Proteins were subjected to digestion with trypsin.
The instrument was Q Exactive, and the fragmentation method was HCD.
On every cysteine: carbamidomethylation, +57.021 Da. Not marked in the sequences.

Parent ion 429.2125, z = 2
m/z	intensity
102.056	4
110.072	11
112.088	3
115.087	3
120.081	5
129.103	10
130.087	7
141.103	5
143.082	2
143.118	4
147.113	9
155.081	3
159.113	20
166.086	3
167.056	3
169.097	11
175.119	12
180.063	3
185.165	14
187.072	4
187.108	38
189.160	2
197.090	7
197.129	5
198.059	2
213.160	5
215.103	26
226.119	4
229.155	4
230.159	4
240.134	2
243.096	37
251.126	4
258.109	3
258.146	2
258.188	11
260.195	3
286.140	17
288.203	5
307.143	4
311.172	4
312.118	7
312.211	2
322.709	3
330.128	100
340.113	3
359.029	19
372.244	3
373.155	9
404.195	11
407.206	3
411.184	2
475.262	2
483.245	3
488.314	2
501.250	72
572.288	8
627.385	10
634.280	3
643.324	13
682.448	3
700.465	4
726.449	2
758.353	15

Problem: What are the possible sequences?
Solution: VDAAPPCK, almost certain, 99%

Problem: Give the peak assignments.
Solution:
ion	m/z
y1-H2O	129.10
y1-NH3	130.09
y1	147.11
a2	187.11
b2-H2O	197.09
b2	215.10
internal AAP	240.13
y4 2+	251.13
internal DAA	258.11
a3	258.15
b3	286.14
y2	307.14
y3	404.20
y4	501.25
y5	572.29
y6	643.32
y7	758.35

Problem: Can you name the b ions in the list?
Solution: b2 and b3.

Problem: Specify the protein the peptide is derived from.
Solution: inorganic diphosphatase (PPA1, A0A8V0ZE98, Gallus gallus), residues 276 to 283.

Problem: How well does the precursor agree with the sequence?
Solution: Calc. m/z 429.2129, error -1.0 ppm.